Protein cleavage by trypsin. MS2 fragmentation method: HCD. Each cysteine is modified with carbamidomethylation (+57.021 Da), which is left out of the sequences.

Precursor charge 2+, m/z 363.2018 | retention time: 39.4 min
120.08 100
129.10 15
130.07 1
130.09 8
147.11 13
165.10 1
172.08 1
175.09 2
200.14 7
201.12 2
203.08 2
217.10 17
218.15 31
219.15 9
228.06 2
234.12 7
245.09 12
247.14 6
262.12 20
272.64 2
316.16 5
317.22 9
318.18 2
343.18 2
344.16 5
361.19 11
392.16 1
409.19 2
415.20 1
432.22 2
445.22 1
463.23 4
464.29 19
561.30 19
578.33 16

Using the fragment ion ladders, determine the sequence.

Precursor neutral mass is 724.389 Da (m/z 363.2018, charge state 2+).

y ions: C-terminus first, starting mass water plus a proton (19.018):
y1 147.11: +128.09 = K
y2 218.15: +71.04 = A
y3 317.22: +99.07 = V
y4 464.29: +147.07 = F
y5 578.33: +114.04 = N
Gap between the last y ion and the whole peptide (MH+): 147.07 = F

The b-ion series, read from the N-terminus, with a start of 1.007 (one proton):
b2 262.12: +261.11 = a gap that fits F + N (order open)
b3 409.19: +147.07 = F
End of the b ladder to MH+ - H2O: 298.20 = an unassigned stretch

The match is FNFVAK (calculated mass 724.391 Da).

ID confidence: 99%
Fragment ions: 120.08 [F immonium] | 129.10 [y1-H2O] | 130.09 [y1-NH3] | 147.11 [y1] | 200.14 [y2-H2O] | 201.12 [y2-NH3] | 218.15 [y2] | 219.15 [int FV-CO] | 234.12 [a2] | 245.09 [b2-NH3] | 247.14 [int FV] | 262.12 [b2] | 317.22 [y3] | 318.18 [int FVA] | 361.19 [int NFV] | 392.16 [b3-NH3] | 409.19 [b3] | 432.22 [int NFVA] | 464.29 [y4] | 561.30 [y5-NH3] | 578.33 [y5]